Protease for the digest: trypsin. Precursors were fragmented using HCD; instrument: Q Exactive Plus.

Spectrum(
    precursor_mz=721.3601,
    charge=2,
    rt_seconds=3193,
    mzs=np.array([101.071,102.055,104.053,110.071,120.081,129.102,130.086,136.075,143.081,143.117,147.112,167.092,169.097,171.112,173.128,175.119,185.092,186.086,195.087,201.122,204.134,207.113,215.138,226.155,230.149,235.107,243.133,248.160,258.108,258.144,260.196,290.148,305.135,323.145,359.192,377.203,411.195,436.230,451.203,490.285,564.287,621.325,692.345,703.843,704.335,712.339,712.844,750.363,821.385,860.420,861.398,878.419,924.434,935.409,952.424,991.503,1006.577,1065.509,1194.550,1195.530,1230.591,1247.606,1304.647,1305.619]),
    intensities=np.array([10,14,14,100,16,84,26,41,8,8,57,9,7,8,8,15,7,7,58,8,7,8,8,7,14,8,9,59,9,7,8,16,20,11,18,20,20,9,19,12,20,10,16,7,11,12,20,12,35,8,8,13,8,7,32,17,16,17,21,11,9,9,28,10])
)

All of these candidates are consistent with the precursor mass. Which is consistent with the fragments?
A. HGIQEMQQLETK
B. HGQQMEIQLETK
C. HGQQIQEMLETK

Answer: C
The b and y ions that match come to 11 for A, 13 for B and 19 for C.

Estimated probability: 0.99
Ions assigned: imm. H at 110.07; y1-H2O+ at 129.10; y2+ at 248.16; b2+ at 195.09; y1+ at 147.11; b7+ at 821.39; b8+ at 952.42; y11+ at 1304.65; y1-NH3+ at 130.09; b10+ at 1194.55; b5+ at 564.29; b7++ at 411.20; y3+ at 377.20; b3-H2O+ at 305.14; p-NH3++ at 712.84; b4+ at 451.20; y3-H2O+ at 359.19; b9+ at 1065.51; y8+ at 991.50; b6+ at 692.35; imm. E at 102.06; y2-H2O+ at 230.15; imm. M at 104.05; y7+ at 878.42; y6+ at 750.36; y4+ at 490.29; b3+ at 323.15; y5+ at 621.33; imm. Q at 101.07; y10-NH3+ at 1230.59; internal LE at 243.13; a2+ at 167.09; internal QE at 258.11; internal LE-CO at 215.14; a8+ at 924.43; y7-H2O+ at 860.42; y7-NH3+ at 861.40; b8-NH3+ at 935.41; internal GQ at 186.09